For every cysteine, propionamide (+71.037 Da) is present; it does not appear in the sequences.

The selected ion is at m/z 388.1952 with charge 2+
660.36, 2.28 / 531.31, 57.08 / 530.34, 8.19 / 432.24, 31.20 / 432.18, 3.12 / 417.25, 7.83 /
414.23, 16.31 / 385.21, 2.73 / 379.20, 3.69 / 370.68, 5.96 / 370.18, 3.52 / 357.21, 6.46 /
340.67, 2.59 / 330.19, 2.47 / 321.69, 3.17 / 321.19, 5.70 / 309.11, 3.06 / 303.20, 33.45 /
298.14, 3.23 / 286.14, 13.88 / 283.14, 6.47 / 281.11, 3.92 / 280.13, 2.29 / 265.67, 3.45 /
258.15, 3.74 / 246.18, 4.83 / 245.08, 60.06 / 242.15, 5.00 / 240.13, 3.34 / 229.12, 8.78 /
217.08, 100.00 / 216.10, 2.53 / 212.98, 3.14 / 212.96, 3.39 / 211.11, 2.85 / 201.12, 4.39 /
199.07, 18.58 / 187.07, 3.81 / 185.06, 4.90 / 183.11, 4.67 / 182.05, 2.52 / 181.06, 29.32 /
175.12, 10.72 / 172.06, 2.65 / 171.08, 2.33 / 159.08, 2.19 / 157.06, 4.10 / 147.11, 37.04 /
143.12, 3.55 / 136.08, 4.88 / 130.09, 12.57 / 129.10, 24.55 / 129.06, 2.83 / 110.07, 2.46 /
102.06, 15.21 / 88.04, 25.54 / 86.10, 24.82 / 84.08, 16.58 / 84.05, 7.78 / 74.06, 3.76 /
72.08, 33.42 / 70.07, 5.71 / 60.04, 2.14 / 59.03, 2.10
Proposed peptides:
#1 DEVEGVK [confident, 99%]
Elemental formula: C32H54N8O14
Precursor error: -0.1 ppm
Protein's organism: Bos taurus
Matched peaks:
mz,ion
147.11,y1
246.18,y2
303.20,y3
432.24,y4
531.31,y5
660.36,y6
245.08,b2
129.10,y1-H2O
130.09,y1-NH3
414.23,y4-H2O
88.04,a1
217.08,a2
159.08,internal EG-CO
187.07,internal EG
201.12,internal EV-CO
211.11,internal EV-H2O
229.12,internal EV
286.14,internal VEG
385.21,internal VEGV
72.08,imm(V)
84.05,imm(E-H2O)
84.08,imm(K-NH3)
102.06,imm(E)

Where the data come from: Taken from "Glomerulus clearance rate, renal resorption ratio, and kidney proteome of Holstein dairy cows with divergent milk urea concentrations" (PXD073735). The sample was obtained from Bos taurus. Experimental condition: strain: German Holstein; material: kidney cortex and medulla; medium: total mixed ration, 15% crude protein. Enzyme: trypsin. Instrument: Q Exactive HF.